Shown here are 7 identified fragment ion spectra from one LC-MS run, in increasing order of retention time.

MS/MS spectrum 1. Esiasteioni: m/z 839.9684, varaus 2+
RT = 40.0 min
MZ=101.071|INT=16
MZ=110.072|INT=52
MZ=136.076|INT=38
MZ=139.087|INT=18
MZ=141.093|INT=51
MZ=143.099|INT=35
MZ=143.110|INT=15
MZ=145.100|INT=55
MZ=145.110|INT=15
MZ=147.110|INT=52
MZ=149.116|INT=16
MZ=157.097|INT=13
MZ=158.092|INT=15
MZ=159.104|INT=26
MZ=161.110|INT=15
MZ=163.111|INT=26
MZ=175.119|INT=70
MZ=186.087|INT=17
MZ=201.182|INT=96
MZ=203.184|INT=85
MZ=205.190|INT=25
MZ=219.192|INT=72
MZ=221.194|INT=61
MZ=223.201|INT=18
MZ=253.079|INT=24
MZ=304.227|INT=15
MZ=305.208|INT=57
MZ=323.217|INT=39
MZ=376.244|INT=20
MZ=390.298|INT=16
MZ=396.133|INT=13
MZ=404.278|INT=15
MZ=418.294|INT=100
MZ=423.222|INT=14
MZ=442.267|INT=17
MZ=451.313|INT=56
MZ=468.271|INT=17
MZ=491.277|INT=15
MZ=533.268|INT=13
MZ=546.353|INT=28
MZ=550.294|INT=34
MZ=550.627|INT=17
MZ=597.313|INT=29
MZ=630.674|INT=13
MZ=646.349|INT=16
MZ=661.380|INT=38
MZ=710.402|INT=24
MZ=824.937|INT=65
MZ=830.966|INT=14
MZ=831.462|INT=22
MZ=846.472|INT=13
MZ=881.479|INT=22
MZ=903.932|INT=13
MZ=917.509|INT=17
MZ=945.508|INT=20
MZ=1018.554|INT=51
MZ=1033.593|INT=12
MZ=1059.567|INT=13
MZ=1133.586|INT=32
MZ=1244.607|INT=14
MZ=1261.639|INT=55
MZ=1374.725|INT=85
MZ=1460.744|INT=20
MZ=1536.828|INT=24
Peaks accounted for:
ion	m/z
y1 +R	175.119
y4 +TQE	533.268
y5 +L	646.349
y7 +TV	846.472
y8 +A	917.509
y9 +T	1018.554
y10 +D	1133.586
y11 +Q	1261.639
b1 +[iTRAQ8plex]-L	418.294
b2 +Q	546.353
b3 +D	661.380
b7	1033.593
y1-NH3	158.092
y11-NH3	1244.607
a1	390.298
precursor-H2O 2+	830.966
precursor-NH3 2+	831.462
int(VLTQ)	442.267
Imm-Q	101.071
Call: [iTRAQ8plex]-LQDTATVLTQER - 99%
PTMs: an iTRAQ 8-plex tag on the N-terminus
Precursor mass error: +1.1 ppm
Backbone bonds with an ion: 8 of 11
Residues whose order the peaks leave open: T6-V7, T9-E11

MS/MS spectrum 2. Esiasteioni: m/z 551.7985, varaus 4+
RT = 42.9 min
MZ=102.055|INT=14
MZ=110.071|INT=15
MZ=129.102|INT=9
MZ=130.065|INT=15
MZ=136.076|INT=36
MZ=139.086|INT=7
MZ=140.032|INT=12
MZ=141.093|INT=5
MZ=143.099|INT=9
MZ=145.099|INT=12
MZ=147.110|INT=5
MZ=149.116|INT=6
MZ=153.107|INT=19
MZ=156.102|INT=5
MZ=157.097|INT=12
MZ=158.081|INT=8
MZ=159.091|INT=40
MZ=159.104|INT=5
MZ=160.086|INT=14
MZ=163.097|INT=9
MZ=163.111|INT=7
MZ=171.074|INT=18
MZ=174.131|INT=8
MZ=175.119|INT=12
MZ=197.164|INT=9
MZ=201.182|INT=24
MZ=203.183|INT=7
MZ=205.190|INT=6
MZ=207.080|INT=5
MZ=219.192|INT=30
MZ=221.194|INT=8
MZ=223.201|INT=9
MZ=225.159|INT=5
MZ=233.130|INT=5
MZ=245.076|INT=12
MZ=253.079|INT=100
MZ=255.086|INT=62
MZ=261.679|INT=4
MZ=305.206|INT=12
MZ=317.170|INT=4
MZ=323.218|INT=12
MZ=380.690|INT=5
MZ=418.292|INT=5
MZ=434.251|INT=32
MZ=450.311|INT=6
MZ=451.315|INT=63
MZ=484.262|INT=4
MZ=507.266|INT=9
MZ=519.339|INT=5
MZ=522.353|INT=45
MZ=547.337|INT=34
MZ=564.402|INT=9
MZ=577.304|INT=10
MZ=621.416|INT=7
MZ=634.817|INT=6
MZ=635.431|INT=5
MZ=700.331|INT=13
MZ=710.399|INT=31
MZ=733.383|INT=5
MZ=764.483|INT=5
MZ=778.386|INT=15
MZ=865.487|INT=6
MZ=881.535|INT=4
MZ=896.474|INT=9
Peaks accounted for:
ion	m/z
y1 +K[iTRAQ8plex]	451.315
y2 +A	522.353
y2 2+	261.679
y3 +V	621.416
y5 +DE	865.487
b1 +[iTRAQ8plex]-E	434.251
b2 +I	547.337
b3 +Y	710.399
b4 +W	896.474
a2	519.339
Imm-E	102.055
Imm-Y	136.076
Imm-W	159.091
Call: [iTRAQ8plex]-EIYWEGTGVDEVAK[iTRAQ8plex] - 99%
PTMs: an iTRAQ 8-plex tag on the N-terminus and an iTRAQ 8-plex tag on K14
Precursor mass error: +1.2 ppm
Backbone bonds with an ion: 8 of 13
Residues whose order the peaks leave open: E5-V9, D10-E11

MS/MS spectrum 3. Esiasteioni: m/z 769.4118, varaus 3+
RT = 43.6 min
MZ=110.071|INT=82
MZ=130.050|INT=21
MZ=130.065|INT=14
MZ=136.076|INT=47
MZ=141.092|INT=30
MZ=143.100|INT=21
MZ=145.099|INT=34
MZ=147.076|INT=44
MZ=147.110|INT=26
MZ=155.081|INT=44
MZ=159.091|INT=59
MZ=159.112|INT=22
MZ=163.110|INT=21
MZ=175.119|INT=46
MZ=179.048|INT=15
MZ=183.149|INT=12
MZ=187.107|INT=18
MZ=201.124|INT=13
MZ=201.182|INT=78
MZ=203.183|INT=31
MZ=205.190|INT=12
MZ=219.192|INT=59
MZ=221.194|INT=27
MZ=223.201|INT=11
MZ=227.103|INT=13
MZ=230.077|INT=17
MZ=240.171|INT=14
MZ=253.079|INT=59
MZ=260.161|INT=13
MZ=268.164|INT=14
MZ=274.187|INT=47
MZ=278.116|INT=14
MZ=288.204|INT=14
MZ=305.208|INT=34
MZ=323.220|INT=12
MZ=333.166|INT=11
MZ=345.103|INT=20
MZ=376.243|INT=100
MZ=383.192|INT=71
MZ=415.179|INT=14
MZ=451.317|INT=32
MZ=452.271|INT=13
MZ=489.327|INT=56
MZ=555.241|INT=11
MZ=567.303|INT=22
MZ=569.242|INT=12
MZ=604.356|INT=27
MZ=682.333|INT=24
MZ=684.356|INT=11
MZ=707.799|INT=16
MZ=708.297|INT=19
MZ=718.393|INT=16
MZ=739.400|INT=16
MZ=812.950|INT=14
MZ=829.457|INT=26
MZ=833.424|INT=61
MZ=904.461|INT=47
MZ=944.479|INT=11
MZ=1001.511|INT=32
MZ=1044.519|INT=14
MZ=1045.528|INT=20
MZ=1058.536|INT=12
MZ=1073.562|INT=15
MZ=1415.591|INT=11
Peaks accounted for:
ion	m/z
y1 +R	175.119
y2 +V	274.187
y7	829.457
y8 +D	944.479
y9 +T	1045.528
y11 2+ +FK[iTRAQ8plex]	812.950
b2 +[iTRAQ8plex]-FD	567.303
b3 +D	682.333
b7 2+	739.400
Call: [iTRAQ8plex]-FDDFK[iTRAQ8plex]TDLQANEVR - 90%
PTMs: an iTRAQ 8-plex tag on the N-terminus and an iTRAQ 8-plex tag on K5
Precursor mass error: -1.2 ppm
Backbone bonds with an ion: 7 of 13
Residues whose order the peaks leave open: F1-D2, F4-K5, L8-E12

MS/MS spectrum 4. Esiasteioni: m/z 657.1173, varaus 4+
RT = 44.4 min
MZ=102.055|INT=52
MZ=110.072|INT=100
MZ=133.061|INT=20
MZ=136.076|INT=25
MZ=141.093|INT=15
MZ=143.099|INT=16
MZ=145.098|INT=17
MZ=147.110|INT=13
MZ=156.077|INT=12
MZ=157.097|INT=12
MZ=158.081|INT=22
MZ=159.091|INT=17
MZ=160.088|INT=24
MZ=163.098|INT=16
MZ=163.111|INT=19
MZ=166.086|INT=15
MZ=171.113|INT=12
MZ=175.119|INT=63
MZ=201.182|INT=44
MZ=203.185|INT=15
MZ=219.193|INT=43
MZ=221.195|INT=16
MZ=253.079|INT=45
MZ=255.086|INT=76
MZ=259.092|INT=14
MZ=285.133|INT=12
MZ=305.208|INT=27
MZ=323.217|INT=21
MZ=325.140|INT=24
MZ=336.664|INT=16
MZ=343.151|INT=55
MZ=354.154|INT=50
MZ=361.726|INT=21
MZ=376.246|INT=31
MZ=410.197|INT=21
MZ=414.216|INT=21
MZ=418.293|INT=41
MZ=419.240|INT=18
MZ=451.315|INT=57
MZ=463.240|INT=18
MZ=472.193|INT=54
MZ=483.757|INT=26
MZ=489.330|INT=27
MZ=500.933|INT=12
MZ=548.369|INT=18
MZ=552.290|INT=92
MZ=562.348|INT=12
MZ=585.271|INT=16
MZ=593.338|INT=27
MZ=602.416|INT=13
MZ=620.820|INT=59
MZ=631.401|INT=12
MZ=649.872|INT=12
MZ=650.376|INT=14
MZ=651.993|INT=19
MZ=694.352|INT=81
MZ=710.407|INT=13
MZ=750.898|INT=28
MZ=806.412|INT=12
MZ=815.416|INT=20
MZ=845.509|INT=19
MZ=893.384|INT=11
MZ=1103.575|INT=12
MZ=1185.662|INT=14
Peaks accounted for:
ion	m/z
y1 +K[iTRAQ8plex]	451.315
y3 +MQ	710.407
y7	1185.662
y7 2+	593.338
y8 2+ +L	649.872
b1 +[iTRAQ8plex]-A	376.246
b2 +I	489.330
b3 +I	602.416
b6 +EGG	845.509
y2-NH3	562.348
Imm-E	102.055
Imm-H	110.072
cleaved tag	305.208
y8 2+ M+1	650.376
Call: [iTRAQ8plex]-AIIEGGFPTHLPLQHMQK[iTRAQ8plex] - 90%
PTMs: an iTRAQ 8-plex tag on the N-terminus and an iTRAQ 8-plex tag on K18
Precursor mass error: -12.2 ppm
Backbone bonds with an ion: 8 of 17
Residues whose order the peaks leave open: E4-G6, F7-H10, P12-H15, M16-Q17

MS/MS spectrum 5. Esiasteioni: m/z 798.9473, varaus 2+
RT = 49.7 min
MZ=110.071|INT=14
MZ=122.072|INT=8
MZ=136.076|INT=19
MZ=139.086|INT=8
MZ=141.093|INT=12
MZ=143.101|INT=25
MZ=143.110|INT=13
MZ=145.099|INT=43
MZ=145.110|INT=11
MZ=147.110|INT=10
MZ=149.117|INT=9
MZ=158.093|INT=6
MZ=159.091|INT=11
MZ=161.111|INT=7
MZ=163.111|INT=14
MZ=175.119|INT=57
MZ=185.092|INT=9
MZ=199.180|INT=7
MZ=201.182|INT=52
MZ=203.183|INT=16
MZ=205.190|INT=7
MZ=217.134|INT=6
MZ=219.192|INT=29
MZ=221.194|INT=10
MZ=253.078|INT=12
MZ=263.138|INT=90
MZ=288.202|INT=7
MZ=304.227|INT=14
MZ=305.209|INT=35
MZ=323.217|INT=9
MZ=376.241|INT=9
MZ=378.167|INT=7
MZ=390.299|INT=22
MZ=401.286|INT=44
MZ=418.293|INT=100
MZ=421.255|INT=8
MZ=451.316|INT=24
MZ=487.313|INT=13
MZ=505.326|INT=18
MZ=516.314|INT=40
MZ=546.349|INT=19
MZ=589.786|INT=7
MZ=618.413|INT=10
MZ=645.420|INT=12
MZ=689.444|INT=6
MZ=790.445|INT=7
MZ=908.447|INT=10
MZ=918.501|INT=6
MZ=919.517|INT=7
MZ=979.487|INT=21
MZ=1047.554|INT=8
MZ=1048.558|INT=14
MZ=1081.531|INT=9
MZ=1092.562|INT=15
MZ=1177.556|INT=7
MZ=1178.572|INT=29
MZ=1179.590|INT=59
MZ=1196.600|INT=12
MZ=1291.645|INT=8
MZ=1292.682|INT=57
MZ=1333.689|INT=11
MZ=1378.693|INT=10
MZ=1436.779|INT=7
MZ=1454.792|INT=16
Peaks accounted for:
ion	m/z
y1 +R	175.119
y2 +I	288.202
y3 +L	401.286
y4 +D	516.314
y7 +NYD	908.447
y8 +A	979.487
y9 +I	1092.562
y10 +S	1179.590
b1 +[iTRAQ8plex]-L	418.293
b2 +S	505.326
b3 +I	618.413
b4 +A	689.444
b8	1196.600
y1-NH3	158.093
b2-H2O	487.313
b9-NH3	1292.682
a1	390.299
precursor-NH3 2+	790.445
Imm-Y	136.076
Call: [iTRAQ8plex]-LSIANYDDLIR - 99%
PTMs: an iTRAQ 8-plex tag on the N-terminus
Precursor mass error: -1.6 ppm
Backbone bonds with an ion: 8 of 10
Residues whose order the peaks leave open: N5-D7

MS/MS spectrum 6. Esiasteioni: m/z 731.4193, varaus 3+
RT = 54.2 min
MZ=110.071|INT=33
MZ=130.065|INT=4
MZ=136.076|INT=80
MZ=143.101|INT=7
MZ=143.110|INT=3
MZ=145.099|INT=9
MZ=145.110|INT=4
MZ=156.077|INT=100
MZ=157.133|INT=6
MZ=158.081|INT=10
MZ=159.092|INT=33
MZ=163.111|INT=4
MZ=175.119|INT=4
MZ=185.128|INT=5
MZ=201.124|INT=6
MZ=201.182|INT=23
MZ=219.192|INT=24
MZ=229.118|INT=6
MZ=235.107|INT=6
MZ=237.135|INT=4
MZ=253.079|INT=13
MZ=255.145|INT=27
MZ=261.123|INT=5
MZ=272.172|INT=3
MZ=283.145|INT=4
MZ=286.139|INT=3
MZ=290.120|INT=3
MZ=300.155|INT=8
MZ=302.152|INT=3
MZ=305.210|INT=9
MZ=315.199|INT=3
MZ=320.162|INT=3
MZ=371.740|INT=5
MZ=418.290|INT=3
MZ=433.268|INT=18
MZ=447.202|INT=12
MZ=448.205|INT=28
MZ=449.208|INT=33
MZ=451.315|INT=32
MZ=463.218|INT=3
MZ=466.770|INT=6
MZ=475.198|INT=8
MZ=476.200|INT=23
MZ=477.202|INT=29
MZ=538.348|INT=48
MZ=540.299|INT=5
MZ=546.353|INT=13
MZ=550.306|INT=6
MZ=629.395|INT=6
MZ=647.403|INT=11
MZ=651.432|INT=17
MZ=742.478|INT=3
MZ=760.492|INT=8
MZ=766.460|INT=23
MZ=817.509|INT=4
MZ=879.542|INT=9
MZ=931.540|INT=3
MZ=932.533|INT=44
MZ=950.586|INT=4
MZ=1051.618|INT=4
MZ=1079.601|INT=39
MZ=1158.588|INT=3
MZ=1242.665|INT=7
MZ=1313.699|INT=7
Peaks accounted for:
ion	m/z
y1 +K[iTRAQ8plex]	451.315
y2 +S	538.348
y3 +L	651.432
y4 +D	766.460
y5 +L	879.542
y6 +A	950.586
b1 +[iTRAQ8plex]-Q	433.268
b2 +L	546.353
b3 +T	647.403
b4 +L	760.492
b5 +G	817.509
b6 +D	932.533
b7 +F	1079.601
b8 +Y	1242.665
b9 +A	1313.699
b3-H2O	629.395
b4-H2O	742.478
int(AL-CO)	157.133
int(AL)	185.128
int(LS)	201.124
int(LD)	229.118
int(YA)	235.107
int(LGD)	286.139
int(ALD)	300.155
int(YALD)	463.218
Imm-Y	136.076
cleaved tag	305.210
Call: [iTRAQ8plex]-QLTLGDFYALDLSK[iTRAQ8plex] - 99%
PTMs: an iTRAQ 8-plex tag on the N-terminus and an iTRAQ 8-plex tag on K14
Precursor mass error: +0.5 ppm
Backbone bonds with an ion: 13 of 13
Residues whose order the peaks leave open: none

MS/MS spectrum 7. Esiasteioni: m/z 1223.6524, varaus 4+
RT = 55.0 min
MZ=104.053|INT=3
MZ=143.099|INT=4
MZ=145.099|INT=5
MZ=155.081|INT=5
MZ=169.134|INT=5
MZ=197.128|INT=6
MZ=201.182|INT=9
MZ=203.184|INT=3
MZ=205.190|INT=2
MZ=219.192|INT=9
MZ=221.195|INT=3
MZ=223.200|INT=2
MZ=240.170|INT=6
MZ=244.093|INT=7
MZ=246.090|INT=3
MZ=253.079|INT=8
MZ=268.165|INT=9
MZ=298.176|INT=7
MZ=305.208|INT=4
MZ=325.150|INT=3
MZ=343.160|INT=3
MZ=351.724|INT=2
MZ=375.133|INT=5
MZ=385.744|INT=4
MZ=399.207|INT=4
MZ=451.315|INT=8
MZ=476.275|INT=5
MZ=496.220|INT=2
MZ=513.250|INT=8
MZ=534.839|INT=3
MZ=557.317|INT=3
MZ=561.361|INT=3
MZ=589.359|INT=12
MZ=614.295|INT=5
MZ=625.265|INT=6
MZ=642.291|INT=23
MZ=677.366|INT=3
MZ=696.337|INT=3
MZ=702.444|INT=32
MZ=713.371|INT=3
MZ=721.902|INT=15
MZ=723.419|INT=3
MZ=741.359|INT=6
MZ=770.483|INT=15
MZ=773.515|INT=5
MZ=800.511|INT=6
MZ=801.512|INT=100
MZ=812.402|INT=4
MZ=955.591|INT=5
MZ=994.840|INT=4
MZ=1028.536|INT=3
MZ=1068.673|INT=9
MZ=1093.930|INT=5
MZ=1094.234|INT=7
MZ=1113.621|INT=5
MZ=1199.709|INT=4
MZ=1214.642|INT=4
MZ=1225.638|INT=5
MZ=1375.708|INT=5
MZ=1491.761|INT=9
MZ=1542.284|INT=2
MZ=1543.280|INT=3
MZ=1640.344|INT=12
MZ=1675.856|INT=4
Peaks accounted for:
ion	m/z
y1 +K[iTRAQ8plex]	451.315
y3 +YR	770.483
y3 2+	385.744
y6 +VED	1113.621
y6 2+	557.317
y8 +FD	1375.708
y19 2+	1491.761
y19 3+	994.840
y20 2+ +T	1542.284
y20 3+	1028.536
y22 2+ +PV	1640.344
y23 2+ +A	1675.856
b2 +[iTRAQ8plex]-GN	476.275
b3 +I	589.359
b4 +L	702.444
b5 +V	801.512
b7 +PG	955.591
b8 +I	1068.673
b9 +M	1199.709
a3	561.361
a5	773.515
int(PG)	155.081
int(VP-CO)	169.134
int(VP)	197.128
int(NE)	244.093
int(MN)	246.090
int(PGI)	268.165
int(PVT)	298.176
int(NEV-H2O)	325.150
int(NEV)	343.160
int(MNE)	375.133
int(PGIM)	399.207
int(PGIMN)	513.250
int(PGIMNE)	642.291
Imm-M	104.053
Call: [iTRAQ8plex]-GNILVPGIMNEVAPVTPEEEALYK[iTRAQ8plex]DIDFDVEDYRK[iTRAQ8plex] - 90%
PTMs: an iTRAQ 8-plex tag on the N-terminus, an iTRAQ 8-plex tag on K24 and an iTRAQ 8-plex tag on K35
Precursor mass error: +0.7 ppm
Backbone bonds with an ion: 15 of 34
Residues whose order the peaks leave open: G1-N2, P6-G7, N10-V12, P14-V15, P17-D27, F28-D29, V30-D32, Y33-R34

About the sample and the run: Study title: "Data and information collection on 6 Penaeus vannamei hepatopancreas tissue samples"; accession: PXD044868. The sample was taken from Penaeus vannamei. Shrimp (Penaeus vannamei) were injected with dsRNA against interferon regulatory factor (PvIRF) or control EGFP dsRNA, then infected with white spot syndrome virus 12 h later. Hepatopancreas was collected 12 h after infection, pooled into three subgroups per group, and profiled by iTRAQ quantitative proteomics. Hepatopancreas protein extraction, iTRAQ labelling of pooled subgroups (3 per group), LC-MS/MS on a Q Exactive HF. Enzymatic digestion was performed using trypsin. Spectra from Q Exactive HF.